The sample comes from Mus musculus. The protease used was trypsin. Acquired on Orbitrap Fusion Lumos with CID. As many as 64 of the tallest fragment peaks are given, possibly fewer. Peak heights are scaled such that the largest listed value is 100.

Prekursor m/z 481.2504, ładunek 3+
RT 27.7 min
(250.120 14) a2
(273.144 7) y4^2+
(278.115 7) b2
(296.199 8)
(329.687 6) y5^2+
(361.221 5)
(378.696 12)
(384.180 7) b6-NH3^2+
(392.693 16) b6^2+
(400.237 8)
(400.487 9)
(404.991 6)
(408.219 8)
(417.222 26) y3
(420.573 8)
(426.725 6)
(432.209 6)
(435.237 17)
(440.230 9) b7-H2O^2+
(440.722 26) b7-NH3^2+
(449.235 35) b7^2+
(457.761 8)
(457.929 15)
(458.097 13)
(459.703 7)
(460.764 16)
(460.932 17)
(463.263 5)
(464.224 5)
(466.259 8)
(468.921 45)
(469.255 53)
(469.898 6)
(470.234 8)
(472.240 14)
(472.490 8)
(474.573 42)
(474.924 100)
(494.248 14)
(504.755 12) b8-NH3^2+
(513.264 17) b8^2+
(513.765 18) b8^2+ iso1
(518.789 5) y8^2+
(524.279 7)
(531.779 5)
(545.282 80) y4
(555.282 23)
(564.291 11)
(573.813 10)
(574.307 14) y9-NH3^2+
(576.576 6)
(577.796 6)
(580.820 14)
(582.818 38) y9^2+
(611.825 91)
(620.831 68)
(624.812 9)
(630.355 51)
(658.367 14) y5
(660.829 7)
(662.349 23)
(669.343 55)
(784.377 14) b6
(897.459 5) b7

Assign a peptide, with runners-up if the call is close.
1) NYQHQLLQQNR - high

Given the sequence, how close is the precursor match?
Theoretical m/z 481.2480; mass error +5.0 ppm.

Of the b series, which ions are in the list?
b2, b6, b7 and b8.

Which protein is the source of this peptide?
Centrosomal protein of 295 kDa (Cep295, Q8BQ48), residues 560 to 570.